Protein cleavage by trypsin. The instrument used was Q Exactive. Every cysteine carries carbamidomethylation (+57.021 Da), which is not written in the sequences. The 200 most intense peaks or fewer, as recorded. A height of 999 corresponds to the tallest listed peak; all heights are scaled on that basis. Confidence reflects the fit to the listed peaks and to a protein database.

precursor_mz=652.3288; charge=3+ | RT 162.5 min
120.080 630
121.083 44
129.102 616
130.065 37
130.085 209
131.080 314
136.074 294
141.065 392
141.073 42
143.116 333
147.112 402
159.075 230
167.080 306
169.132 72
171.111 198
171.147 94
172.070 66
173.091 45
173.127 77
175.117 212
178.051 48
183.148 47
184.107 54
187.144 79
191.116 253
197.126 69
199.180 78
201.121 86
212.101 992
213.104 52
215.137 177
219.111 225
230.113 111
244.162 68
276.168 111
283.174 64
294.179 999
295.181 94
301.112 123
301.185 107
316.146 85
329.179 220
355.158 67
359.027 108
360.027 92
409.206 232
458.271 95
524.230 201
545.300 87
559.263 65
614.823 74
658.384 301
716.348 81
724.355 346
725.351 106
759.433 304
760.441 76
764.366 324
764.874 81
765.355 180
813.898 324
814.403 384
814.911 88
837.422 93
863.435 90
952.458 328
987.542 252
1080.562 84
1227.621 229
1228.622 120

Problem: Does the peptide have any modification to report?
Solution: Negative.

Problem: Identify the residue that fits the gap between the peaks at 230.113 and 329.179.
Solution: Peak-to-peak difference 99.066; matches valine (V), residue mass 99.068.

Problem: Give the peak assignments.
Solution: 147.11 y(1) +K, 294.18 y(2) +F, 409.21 y(3) +D, 524.23 y(4) +D, 724.36 y(6) +SL, 837.42 y(7) +L, 952.46 y(8) +D, 1080.56 y(9) +K, 1227.62 y(10) +F, 764.37 y(13)(2+) +NGE, 813.90 y(14)(2+) +V, 863.44 y(15)(2+) +V, 159.08 b(2) +GT, 230.11 b(3) +A, 329.18 b(4) +V, 129.10 y(1)-H2O, 130.09 y(1)-NH3, 276.17 y(2)-H2O, 141.07 b(2)-H2O, 212.10 b(3)-H2O, 131.08 a(2), 301.19 a(4), 143.12 int. AV-CO, 171.11 int. AV, 172.07 int. NG, 173.09 int. TA, 173.13 int. LS-CO, 201.12 int. LS, 301.11 int. NGE, 316.15 int. DLS, 120.08 F immonium, 121.08 F immonium 13C, 213.10 b(3)-H2O 13C, 295.18 y(2) 13C, 764.87 y(13)(2+) 13C, 814.40 y(14)(2+) 13C, 814.91 y(14)(2+) 13C2, 1228.62 y(10) 13C

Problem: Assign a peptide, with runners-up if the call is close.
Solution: GTAVVNGEFKDLSLDDFK
Conf.: confident, 99%

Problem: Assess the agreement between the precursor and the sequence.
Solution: m/z calculated: 652.3301. Resulting error: -1.9 ppm.

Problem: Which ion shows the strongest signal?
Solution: The peak at m/z 294.179 comes from y(2), that is, the last 2 residues (FK), charge 1+.